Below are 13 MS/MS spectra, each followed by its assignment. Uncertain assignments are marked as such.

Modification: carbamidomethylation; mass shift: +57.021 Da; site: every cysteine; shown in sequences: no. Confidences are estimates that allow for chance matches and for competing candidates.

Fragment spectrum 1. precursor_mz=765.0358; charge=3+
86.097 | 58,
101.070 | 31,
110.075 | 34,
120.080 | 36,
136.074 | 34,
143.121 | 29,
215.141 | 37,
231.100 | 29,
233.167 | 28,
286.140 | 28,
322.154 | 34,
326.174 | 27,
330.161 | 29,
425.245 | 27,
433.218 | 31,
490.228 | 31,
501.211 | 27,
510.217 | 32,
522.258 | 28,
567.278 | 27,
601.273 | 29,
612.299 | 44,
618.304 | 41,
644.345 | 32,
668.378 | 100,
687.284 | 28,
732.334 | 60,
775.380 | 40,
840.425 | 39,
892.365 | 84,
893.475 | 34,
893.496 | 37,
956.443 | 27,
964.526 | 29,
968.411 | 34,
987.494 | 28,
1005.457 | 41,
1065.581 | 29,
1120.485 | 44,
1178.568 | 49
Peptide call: ITSLTEVVCGLDLCNQGNSGR - very likely, 90%
Source protein: Urokinase plasminogen activator surface receptor (PLAUR, Q03405)
Peak annotations: 892.365 (y(8)); 732.334 (y(7)); 86.097 (immonium L/I); 1120.485 (y(10)); 618.304 (y(6)); 1005.457 (y(9)); 215.141 (b(2)); 101.070 (immonium Q); 433.218 (y(4)); 490.228 (y(5)); 601.273 (y(6)-NH3); 286.140 (int. GLD)

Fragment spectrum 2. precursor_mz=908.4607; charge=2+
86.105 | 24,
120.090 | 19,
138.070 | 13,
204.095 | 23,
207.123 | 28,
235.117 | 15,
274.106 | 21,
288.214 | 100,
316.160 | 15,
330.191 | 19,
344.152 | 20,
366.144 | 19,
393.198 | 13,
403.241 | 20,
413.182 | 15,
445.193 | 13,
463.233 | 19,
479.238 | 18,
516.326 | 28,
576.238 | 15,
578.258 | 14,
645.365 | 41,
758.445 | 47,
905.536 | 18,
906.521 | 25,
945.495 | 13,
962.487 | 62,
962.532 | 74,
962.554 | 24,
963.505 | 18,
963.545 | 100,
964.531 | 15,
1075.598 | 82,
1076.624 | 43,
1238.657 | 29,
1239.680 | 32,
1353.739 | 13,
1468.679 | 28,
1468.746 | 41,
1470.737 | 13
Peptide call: FSLDDYLGFLELDLR - very likely, 90%
Source protein: Myoferlin (MYOF, Q9NZM1)
Peak annotations: 1075.598 (y(9)); 962.532 (y(8)); 758.445 (y(6)); 1468.746 (y(12)); 645.365 (y(5)); 1238.657 (y(10)); 945.495 (y(8)-NH3)

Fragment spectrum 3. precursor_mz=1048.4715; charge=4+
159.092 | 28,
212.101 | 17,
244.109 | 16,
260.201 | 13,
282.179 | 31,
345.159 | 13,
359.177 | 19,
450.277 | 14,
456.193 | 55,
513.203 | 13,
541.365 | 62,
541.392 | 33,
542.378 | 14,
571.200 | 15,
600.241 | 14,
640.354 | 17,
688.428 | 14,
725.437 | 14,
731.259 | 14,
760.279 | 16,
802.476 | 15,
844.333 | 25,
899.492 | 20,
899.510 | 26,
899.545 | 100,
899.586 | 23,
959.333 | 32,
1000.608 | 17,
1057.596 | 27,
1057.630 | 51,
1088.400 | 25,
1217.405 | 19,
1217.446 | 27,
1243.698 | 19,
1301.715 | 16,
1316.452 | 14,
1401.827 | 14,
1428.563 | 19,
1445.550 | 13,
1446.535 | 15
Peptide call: GCHESCLDEEVEGQGFCSGPGWDPVTGWGTPNFPALLK - very likely, 90%
Source protein: Tripeptidyl-peptidase 1 (TPP1, O14773)
Peak annotations: 899.545 (y(8)); 541.365 (y(5)); 456.193 (int. PGWD); 959.333 (b(8)); 159.092 (immonium W); 1057.596 (y(10)); 844.333 (b(15)++); 1088.400 (b(9)); 1217.405 (b(10)); 1243.698 (y(11)); 359.177 (int. PNF); 640.354 (int. PNFPAL); 1000.608 (y(9)); 244.109 (int. GW); 802.476 (y(7)); 571.200 (b(5)); 450.277 (y(8)++); 688.428 (y(6)); 345.159 (int. TGW); 260.201 (y(2)); 1445.550 (b(12))

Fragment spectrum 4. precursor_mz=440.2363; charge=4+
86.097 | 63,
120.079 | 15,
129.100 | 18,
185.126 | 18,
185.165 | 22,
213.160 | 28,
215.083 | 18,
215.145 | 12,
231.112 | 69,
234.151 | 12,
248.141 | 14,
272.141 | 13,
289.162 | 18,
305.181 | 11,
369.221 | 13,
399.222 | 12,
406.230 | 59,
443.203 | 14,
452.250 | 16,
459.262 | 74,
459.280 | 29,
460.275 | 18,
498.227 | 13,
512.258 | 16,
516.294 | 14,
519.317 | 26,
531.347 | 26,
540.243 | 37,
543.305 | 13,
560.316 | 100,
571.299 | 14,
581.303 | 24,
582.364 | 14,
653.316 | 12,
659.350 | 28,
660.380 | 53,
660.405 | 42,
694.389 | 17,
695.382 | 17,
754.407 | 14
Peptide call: VIVVGNPANTNCLTASK - very likely, 90%
Source protein: Malate dehydrogenase, cytoplasmic (MDH1, P40925)
Peak annotations: 86.097 (immonium L/I); 406.230 (y(4)); 213.160 (b(2)); 519.317 (y(5)); 185.165 (a(2)); 582.364 (b(6)); 498.227 (int. PANTN); 305.181 (y(3))

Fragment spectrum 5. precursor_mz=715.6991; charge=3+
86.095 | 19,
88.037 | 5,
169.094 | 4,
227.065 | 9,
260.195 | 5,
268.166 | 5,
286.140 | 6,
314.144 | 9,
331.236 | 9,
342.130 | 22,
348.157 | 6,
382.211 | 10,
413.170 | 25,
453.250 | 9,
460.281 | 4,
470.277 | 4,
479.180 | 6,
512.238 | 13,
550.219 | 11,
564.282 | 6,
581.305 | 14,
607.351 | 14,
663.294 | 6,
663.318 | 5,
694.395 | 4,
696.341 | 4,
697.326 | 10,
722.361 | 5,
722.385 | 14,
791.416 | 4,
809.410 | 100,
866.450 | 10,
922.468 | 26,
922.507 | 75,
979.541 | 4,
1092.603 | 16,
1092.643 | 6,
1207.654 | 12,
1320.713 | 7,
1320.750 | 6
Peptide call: [Acetyl]-SDPAVNAQLDGIISDFEALK - near certain, 99%
Source protein: Isoform 5 of Septin-9 (SEPTIN9, Q9UHD8-5)
Peak annotations: 809.410 (y(7)); 922.507 (y(8)); 413.170 (b(4)); 342.130 (b(3)); 86.095 (immonium L/I); 1092.603 (y(10)); 722.385 (y(6)); 581.305 (int. PAVNAQ); 607.351 (y(5)); 512.238 (b(5)); 697.326 (b(7)); 382.211 (int. PAVN); 227.065 (b(2)-H2O); 331.236 (y(3)); 453.250 (int. PAVNA); 1320.713 (y(12)); 348.157 (int. FEA); 286.140 (int. LDG); 479.180 (int. SDFE); 260.195 (y(2)); 268.166 (int. PAV); 460.281 (y(4))

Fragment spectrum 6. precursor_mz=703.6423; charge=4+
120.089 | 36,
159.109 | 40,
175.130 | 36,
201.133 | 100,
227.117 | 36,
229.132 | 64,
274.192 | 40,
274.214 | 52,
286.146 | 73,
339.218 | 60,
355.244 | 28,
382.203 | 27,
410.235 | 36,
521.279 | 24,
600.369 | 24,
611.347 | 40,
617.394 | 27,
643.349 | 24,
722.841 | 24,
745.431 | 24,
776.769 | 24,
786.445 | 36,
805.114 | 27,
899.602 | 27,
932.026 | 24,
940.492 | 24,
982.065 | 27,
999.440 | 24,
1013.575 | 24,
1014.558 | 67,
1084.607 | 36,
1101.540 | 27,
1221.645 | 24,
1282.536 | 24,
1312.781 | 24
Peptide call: DLGLLPGIAVAASLIDAHAGGLGVIGADVR - toss-up, 60%
Peak annotations: 274.192 (y(2)); 611.347 (y(13)++); 786.445 (y(8)); 1084.607 (y(12)); 805.114 (y(26)+++); 1013.575 (y(11)); 932.026 (y(20)++)

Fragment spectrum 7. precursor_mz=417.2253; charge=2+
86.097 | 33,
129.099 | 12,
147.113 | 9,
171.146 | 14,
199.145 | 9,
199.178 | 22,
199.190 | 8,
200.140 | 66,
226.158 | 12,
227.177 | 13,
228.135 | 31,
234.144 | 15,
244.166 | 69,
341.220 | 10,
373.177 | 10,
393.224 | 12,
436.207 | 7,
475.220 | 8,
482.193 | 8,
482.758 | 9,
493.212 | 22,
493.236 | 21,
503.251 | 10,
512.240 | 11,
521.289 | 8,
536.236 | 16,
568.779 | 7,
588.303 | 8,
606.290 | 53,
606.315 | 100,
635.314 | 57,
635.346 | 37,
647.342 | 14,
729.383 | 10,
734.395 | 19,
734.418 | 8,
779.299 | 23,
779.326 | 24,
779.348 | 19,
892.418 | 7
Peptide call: NILGSDSK - near certain, 98%
Source protein: Matrix-remodeling-associated protein 5 (MXRA5, Q9NR99)
Peak annotations: 606.315 (y(6)); 200.140 (a(2)); 86.097 (immonium L/I); 228.135 (b(2)); 234.144 (y(2)); 341.220 (b(3)); 147.113 (y(1)); 588.303 (y(6)-H2O); 475.220 (y(5)-H2O); 436.207 (y(4))

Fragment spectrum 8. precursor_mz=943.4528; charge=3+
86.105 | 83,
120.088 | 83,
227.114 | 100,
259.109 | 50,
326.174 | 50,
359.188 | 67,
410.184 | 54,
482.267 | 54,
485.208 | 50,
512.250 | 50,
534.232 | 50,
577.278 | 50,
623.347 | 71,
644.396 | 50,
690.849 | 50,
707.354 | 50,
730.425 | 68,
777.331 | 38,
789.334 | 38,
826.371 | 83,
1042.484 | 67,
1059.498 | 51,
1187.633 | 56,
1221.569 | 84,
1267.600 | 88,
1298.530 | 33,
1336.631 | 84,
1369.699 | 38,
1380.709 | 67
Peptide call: LLDSMHEVVENLLNYCFQTFLDK - very likely, 90%
Source protein: Glucocorticoid receptor (NR3C1, P04150)
Peak annotations: 1267.600 (b(11)); 1221.569 (y(9)); 826.371 (b(7)); 623.347 (y(5)); 1380.709 (b(12)); 577.278 (b(10)++); 690.849 (b(12)++)

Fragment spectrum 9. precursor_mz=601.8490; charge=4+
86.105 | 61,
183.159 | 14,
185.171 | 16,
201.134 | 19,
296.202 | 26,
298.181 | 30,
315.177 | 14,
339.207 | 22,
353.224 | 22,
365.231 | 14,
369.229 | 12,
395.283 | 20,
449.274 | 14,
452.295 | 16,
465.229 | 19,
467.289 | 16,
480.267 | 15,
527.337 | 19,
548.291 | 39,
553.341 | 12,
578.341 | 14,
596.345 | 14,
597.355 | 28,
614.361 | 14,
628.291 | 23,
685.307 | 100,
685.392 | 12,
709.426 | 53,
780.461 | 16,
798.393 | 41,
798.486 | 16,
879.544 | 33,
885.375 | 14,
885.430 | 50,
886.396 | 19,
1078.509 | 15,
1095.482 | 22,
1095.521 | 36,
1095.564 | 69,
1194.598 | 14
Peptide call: IVTVNSILGIISVPLSIGYCASK - very likely, 90%
Source protein: Dehydrogenase/reductase SDR family member 7 (DHRS7, Q9Y394)
Peak annotations: 685.307 (y(6)); 1095.564 (y(10)); 709.426 (b(7)-H2O); 885.430 (y(8)); 798.393 (y(7)); 548.291 (y(10)++); 879.544 (b(9)-H2O); 298.181 (int. PLS); 597.355 (precursor-H2O++++); 296.202 (b(3)-H2O); 628.291 (y(5)); 596.345 (b(6)-H2O); 614.361 (b(6))

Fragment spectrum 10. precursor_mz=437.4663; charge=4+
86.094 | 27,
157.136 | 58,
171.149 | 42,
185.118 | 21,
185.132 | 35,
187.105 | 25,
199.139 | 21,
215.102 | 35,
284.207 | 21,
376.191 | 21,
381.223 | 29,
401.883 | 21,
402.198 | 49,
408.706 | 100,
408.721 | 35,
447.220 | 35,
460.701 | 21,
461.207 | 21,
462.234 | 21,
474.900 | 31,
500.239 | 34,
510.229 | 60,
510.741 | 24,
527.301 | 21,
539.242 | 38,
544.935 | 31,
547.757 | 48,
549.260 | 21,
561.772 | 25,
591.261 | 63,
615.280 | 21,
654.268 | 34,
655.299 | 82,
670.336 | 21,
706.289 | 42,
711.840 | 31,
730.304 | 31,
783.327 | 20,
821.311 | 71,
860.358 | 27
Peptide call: GGPILGASPHHSSSGEEK - very likely, 90%
Source protein: Rab11 family-interacting protein 5 (RAB11FIP5, Q9BXF6)
Peak annotations: 655.299 (y(13)++); 591.261 (y(11)++); 547.757 (y(10)++); 706.289 (y(7)-NH3); 539.242 (y(10)-NH3++); 474.900 (y(14)+++); 544.935 (y(16)+++); 711.840 (y(14)++); 860.358 (y(8)); 86.094 (immonium L/I); 549.260 (y(5))

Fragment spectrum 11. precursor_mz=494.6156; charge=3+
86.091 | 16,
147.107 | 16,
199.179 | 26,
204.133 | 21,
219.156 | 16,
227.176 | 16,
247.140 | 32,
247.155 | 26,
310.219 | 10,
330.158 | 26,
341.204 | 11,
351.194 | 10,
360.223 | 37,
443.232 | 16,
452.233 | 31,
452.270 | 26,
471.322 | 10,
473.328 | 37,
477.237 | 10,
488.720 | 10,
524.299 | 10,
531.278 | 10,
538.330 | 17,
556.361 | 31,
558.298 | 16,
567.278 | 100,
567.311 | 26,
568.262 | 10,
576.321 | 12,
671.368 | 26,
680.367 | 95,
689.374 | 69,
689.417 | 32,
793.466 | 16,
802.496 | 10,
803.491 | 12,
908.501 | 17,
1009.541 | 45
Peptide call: FVLITDILDTFGK - near certain, 99%
Source protein: VPS35 endosomal protein-sorting factor-like (VPS35L, Q7Z3J2)
Peak annotations: 567.278 (y(5)); 680.367 (y(6)); 689.374 (b(6)); 360.223 (b(3)); 247.140 (b(2)); 671.368 (b(6)-H2O); 204.133 (y(2)); 351.194 (y(3))

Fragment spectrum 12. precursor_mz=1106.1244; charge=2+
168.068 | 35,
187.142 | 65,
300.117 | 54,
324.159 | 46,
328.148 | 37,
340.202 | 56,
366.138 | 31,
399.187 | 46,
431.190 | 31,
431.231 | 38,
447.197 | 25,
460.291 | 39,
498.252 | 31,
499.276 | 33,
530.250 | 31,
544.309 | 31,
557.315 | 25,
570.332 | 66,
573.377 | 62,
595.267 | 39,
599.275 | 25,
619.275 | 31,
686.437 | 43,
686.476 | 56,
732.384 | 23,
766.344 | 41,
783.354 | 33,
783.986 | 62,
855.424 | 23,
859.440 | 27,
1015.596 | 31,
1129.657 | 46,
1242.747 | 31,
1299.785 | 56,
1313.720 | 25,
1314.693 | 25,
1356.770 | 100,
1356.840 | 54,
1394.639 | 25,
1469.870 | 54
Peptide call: TLESVDPLGGLNTIDILTAIR - very likely, 90%
Source protein: Dynamin-1-like protein (DNM1L, O00429)
Peak annotations: 1356.770 (y(13)); 187.142 (a(2)); 573.377 (y(5)); 1299.785 (y(12)); 1469.870 (y(14)); 1129.657 (y(10)); 399.187 (int. SVDP); 460.291 (y(4)); 1015.596 (y(9)); 1242.747 (y(11))

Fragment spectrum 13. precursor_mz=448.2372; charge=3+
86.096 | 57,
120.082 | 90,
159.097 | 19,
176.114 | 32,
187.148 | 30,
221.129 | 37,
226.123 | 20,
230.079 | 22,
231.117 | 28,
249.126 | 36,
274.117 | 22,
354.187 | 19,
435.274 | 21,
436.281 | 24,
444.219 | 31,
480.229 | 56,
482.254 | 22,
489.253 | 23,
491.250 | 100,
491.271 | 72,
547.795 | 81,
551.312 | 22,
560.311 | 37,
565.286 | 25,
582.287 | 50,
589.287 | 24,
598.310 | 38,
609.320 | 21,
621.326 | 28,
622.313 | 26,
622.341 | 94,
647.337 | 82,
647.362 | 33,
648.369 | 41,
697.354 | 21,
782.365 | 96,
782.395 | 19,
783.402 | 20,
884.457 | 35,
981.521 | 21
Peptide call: FTLPTDHALAEK - very likely, 90%
Source protein: Metalloreductase STEAP3 (STEAP3, Q658P3)
Peak annotations: 491.250 (y(9)++); 120.082 (immonium F); 547.795 (y(10)++); 86.096 (immonium L/I); 598.310 (y(11)++); 221.129 (a(2)); 560.311 (b(5)); 249.126 (b(2)); 884.457 (y(8)); 231.117 (b(2)-H2O); 482.254 (y(9)-H2O++); 783.402 (y(7))

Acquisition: The sample was sourced from Homo sapiens. Protease: trypsin. Acquired on TripleTOF 5600.